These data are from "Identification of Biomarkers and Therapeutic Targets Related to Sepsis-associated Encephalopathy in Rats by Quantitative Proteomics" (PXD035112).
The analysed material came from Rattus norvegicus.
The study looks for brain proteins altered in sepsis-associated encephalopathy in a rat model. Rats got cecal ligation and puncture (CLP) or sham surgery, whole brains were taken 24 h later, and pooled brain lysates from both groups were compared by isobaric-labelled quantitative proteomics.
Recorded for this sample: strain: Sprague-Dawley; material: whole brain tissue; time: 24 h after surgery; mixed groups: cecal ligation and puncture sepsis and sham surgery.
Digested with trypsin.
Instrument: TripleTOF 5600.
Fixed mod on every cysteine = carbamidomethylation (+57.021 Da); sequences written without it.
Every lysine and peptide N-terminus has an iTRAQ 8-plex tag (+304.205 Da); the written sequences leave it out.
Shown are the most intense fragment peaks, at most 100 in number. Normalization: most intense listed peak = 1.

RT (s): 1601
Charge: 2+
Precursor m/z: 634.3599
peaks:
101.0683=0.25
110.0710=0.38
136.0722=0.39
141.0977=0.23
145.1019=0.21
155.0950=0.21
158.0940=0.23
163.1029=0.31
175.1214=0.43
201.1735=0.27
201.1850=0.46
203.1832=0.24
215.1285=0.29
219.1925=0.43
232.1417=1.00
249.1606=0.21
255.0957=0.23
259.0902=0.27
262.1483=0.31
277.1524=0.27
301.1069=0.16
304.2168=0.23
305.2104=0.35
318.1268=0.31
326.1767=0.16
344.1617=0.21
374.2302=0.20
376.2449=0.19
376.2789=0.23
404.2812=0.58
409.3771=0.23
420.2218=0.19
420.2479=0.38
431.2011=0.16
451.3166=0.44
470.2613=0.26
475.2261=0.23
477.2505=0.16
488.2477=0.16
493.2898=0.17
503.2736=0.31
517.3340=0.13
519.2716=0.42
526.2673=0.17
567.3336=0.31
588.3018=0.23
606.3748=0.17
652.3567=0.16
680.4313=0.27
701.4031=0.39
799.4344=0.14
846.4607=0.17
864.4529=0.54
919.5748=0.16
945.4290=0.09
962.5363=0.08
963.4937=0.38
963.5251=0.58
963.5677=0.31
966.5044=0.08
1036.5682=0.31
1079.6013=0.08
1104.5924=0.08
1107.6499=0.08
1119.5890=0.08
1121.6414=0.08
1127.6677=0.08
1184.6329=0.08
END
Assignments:
175.1214	y1
232.1417	y2
475.2261	y4
588.3018	y5
701.4031	y6
864.4529	y7
404.2812	b1
567.3336	b2
680.4313	b3
158.0940	y1-NH3
846.4607	y7-H2O
376.2789	a1
470.2613	internal LLQD
305.2104	whole tag
Rank 1: VYLLQDGR - 0.99
Calculated monoisotopic mass: 1266.7239 Da; Error: -14.7 ppm; Explained intensity: 30%; Cleavages seen: 6 of 7; From protein: Synaptotagmin-12 (Syt12, P97610); Position in protein: 325-332; Taxon: Rattus norvegicus; Order not fixed by the main ion series: Q5-D6